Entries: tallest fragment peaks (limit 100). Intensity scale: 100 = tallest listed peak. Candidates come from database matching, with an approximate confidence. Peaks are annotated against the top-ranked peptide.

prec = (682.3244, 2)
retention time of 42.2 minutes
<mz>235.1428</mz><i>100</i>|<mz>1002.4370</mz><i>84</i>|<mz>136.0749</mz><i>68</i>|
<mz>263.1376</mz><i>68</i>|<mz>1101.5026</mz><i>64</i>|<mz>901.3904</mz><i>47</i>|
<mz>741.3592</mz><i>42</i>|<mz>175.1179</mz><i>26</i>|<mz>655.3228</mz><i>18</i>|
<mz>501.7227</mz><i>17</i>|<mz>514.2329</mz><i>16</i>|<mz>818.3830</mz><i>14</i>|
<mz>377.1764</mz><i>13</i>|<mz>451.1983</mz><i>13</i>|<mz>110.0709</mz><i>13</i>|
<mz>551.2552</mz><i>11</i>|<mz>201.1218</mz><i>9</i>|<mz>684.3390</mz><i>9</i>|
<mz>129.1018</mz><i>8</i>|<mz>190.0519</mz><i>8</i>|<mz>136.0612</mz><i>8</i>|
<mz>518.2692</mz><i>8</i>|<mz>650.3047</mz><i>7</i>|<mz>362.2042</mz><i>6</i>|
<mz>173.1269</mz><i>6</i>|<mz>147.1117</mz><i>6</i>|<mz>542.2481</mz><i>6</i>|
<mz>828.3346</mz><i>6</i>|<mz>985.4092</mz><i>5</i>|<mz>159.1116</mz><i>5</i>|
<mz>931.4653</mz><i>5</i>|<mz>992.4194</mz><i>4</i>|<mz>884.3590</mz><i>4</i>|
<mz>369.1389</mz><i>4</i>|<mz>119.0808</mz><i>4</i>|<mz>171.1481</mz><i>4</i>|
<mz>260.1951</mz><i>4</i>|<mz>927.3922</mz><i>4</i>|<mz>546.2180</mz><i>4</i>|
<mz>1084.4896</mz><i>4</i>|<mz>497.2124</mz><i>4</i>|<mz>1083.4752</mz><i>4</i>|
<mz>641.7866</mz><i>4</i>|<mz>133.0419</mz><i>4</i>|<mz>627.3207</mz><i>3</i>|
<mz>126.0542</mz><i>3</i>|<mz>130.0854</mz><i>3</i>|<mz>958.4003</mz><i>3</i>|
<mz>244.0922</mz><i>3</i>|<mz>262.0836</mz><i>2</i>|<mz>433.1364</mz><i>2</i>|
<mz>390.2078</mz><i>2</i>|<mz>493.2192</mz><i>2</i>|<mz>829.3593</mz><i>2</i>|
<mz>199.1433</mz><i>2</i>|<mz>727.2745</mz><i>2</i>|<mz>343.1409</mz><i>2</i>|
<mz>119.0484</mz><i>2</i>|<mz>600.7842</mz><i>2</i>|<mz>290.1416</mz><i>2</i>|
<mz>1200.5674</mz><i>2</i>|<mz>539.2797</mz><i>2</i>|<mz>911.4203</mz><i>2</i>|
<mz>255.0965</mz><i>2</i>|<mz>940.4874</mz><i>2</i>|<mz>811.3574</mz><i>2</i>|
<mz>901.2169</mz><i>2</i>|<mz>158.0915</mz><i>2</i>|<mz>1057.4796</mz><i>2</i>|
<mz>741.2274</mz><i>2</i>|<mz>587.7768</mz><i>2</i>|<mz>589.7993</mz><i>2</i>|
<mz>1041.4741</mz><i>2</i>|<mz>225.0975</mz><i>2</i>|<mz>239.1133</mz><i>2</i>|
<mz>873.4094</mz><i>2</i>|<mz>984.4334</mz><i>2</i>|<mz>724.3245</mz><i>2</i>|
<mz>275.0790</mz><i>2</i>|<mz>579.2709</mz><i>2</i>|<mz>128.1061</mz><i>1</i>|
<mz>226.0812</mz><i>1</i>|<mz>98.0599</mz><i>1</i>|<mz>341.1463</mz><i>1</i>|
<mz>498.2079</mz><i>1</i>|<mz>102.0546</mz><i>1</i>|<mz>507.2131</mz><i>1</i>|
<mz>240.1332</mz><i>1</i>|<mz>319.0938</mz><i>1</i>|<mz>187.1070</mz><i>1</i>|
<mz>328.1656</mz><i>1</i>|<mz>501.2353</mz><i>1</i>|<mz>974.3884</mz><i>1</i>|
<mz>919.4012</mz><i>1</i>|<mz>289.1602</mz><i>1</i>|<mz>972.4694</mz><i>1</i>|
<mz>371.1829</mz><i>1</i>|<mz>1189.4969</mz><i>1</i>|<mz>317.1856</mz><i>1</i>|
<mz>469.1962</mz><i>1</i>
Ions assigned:
  175.12 y1+
  290.14 y2+
  377.18 y3+
  514.23 y4+
  627.32 y5+
  684.34 y6+
  741.36 y7+
  371.18 y7++
  901.39 y8+
  451.20 y8++
  1002.44 y9+
  501.72 y9++
  1101.50 y10+
  551.26 y10++
  1200.57 y11+
  600.78 y11++
  263.14 b2+
  362.20 b3+
  158.09 y1-NH3+
  497.21 y4-NH3+
  884.36 y8-NH3+
  984.43 y9-H2O+
  985.41 y9-NH3+
  542.25 y10-H2O++
  235.14 a2+
  171.15 internal-VV-CO
  173.13 internal-VT-CO
  199.14 internal-VV
  201.12 internal-VT
  225.10 internal-HS
  262.08 internal-TC(+57.02)
  275.08 internal-C(+57.02)GG
  110.07 imm(H)
  133.04 imm(C(cam))
  136.07 imm(Y)
Match: YVVTC(+57.02)GGLHSDR
ID confidence: 0.99
Lower-ranked matches: n/a
Modifications: carbamidomethylation on C5 | Monoisotopic mass: 1362.6350 Da | Precursor mass error: -0.6 ppm | Bond coverage: 11 of 11 | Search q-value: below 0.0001 | Neutral mass: 1362.634 Da | Residues whose order the peaks leave open: none

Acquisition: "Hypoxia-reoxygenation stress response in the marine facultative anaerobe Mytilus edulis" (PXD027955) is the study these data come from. The specimen is from Mytilus edulis. Digestive gland mitochondria; Pro-Q Diamond phosphoprotein enrichment; short SDS-PAGE, in-gel reduction, alkylation, trypsin digestion, StageTip cleanup; nano-LC reversed phase ESI-MS/MS on Q Exactive Plus, label-free. Sample conditions: material: digestive gland mitochondria; extract: phosphoprotein enrichment; treatment: hypoxia-reoxygenation (10 min anoxia, 15 min reoxygenation). Protein cleavage by trypsin.